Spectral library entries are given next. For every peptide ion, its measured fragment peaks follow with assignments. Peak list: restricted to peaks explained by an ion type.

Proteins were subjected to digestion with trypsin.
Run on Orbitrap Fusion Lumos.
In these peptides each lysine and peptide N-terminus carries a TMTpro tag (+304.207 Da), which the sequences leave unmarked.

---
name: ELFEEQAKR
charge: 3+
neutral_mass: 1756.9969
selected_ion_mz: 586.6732
mass: [434.257,547.341,823.450,403.762,662.881,468.284,694.409,175.119,952.492,305.214,1211.669,661.431,1064.600,590.394,935.558,1324.752,606.338,1080.551,406.262,1151.590,1194.639,532.805,580.669,918.535,666.413,924.503,1047.566]
ab: [100,94,84,81,73,70,70,57,50,38,38,33,29,26,26,24,21,19,17,17,13,13,13,11,10,10,8]
assignment: ["b1","b2","b4","y4(2+)","y8(2+)","y5(2+)","b3","y1","b5","cleaved tag","y7","y3-NH3","y6","y2-NH3","y5","y8","y7(2+)","b6","a1","b7","y7-NH3","y6(2+)","p-H2O(3+)","y5-NH3","a3","a5","y6-NH3"]
Confidence in the match: near certain

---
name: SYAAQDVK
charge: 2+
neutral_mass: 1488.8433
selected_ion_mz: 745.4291
mass: [940.469,550.387,451.320,1039.535,626.347,392.247,697.385,825.441,555.309,665.414,864.512,793.474,1098.619,305.215,935.550,736.425,598.355,669.392]
ab: [100,65,64,41,40,38,38,33,32,32,26,24,21,18,17,14,9,8]
assignment: ["b6","y2","y1","b7","b3","b1","b4","b5","b2","y3","y5","y4","y7","cleaved tag","y6","p-H2O(2+)","a3","a4"]
Confidence in the match: near certain